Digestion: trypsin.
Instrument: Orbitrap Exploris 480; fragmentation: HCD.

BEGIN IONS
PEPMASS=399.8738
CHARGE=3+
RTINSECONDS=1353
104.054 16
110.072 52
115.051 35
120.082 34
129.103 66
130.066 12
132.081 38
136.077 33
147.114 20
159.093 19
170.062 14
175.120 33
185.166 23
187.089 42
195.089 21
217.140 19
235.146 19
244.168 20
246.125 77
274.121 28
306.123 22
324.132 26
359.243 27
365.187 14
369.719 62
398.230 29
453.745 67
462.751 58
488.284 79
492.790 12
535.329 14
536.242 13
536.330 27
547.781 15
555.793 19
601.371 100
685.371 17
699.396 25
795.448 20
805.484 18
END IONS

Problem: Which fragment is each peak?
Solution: Imm-H at 110.072, Imm-W at 159.093, y1 at 175.120, GH internal at 195.089, a2 at 246.125, b2 at 274.121, EGH-H2O internal at 306.123, EGH internal at 324.132, y3 at 359.243, y6^2 at 369.719, y7^2 at 398.230, y8-H2O^2 at 453.745, y8^2 at 462.751, y4 at 488.284, y9^2 at 555.793, y5 at 601.371, y7 at 795.448

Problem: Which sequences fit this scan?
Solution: SWEGHLEALR - secure, 99%

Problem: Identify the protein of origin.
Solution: Phosphoprotein phosphatase (DEACI_0836, A0A8S0Y458), residues 210 to 219.

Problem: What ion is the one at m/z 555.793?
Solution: The ion observed at m/z 555.793 is y9^2. It represents the last 9 residues (WEGHLEALR), charge 2+.

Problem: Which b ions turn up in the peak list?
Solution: b2.